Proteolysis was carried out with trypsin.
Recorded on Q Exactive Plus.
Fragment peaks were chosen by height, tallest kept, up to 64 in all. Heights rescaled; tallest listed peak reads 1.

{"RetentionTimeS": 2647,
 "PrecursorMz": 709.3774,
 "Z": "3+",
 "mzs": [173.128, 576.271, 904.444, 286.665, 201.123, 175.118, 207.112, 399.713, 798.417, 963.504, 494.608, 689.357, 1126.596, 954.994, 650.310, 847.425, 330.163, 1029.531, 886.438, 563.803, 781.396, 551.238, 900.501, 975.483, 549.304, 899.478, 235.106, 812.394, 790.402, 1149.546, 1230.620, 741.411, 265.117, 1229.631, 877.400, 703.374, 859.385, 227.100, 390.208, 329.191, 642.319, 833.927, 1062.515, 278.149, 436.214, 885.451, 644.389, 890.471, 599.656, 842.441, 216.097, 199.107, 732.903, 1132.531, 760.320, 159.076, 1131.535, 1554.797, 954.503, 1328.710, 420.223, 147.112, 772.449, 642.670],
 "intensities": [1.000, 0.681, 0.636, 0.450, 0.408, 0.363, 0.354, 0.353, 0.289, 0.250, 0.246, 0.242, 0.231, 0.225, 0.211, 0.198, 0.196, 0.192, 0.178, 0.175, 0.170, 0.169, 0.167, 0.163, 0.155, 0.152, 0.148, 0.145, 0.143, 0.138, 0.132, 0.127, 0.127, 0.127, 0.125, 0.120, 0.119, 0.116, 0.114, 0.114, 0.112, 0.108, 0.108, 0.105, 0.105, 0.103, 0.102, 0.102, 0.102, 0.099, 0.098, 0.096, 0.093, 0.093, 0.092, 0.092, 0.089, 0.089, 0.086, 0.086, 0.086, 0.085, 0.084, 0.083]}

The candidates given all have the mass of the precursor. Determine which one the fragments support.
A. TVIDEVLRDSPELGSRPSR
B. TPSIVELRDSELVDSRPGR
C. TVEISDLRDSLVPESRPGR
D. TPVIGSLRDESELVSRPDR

Candidate C. For the b and y ions, the match counts are 4 for A, 7 for B, 14 for C and 2 for D.

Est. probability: 0.99
Peak assignments: 173.128 (a2); 286.665 (y5²⁺); 201.123 (b2); 175.118 (y1); 399.713 (y7²⁺); 798.417 (y7); 963.504 (y17²⁺); 954.994 (y17-NH3²⁺); 330.163 (b3); 781.396 (y7-NH3); 549.304 (y10²⁺); 790.402 (y14-NH3²⁺); 741.411 (y13²⁺); 1229.631 (b11); 703.374 (prec-H2O³⁺); 227.100 (int(PE)); 329.191 (y3); 833.927 (y15-NH3²⁺); 278.149 (y5-NH3²⁺); 890.471 (b16-H2O²⁺); 599.656 (y16³⁺); 842.441 (y15²⁺); 199.107 (int(PE-CO)); 732.903 (y13-NH3²⁺); 1554.797 (b14); 954.503 (y17-H2O²⁺); 1328.710 (b12); 642.670 (y17³⁺)
Looks chimeric with: AYGGVGDASVVSSAGGTLGENTR (3+), giving 235.106 (b2); 390.208 (y3); 576.271 (y5); 689.357 (y6); 847.425 (y8); 877.400 (b10); 904.444 (y9); 975.483 (y10); 1062.515 (y11); 1149.546 (y12)